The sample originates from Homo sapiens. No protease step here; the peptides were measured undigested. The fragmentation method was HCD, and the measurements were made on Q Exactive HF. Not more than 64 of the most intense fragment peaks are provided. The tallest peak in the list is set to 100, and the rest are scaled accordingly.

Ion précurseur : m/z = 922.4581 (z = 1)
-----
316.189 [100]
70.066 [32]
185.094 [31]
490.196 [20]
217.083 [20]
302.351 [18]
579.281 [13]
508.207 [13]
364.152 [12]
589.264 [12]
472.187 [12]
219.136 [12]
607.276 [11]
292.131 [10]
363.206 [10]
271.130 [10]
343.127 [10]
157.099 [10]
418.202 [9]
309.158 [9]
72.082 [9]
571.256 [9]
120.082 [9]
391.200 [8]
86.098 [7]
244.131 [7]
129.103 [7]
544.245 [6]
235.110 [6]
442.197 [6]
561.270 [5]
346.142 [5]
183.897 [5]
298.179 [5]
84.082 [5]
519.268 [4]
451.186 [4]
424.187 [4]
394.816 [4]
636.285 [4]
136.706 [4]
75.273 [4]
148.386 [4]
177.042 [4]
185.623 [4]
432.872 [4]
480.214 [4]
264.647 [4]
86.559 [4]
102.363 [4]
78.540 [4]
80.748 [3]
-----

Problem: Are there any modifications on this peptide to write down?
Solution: No, there is none to report.

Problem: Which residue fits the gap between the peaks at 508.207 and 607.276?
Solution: The interval measures 99.069 and matches valine (V), residue mass 99.068.

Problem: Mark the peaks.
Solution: y3 at 316.189 | imm(P) at 70.066 | int(PS) at 185.094 | b5-18 at 490.196 | b2 at 217.083 | a6 at 579.281 | b5 at 508.207 | b3 at 364.152 | b6-18 at 589.264 | y2 at 219.136 | b6 at 607.276 | int(FSG) at 292.131 | int(GV) at 157.099 | imm(V) at 72.082 | imm(F) at 120.082 | int(FSGV) at 391.200 | imm(L/I) at 86.098 | int(SGV) at 244.131 | int(GV-28) at 129.103 | int(FS) at 235.110 | y3-18 at 298.179 | b4 at 451.186 | a5 at 480.214

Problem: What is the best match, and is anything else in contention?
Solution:
#1 SEFSGVPSL - 0.99

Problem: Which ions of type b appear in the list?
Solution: b2, b3, b4, b5 and b6.

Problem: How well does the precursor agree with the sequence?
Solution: Error +7.0 ppm vs. calculated m/z 922.4516.

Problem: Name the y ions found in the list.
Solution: y2 and y3.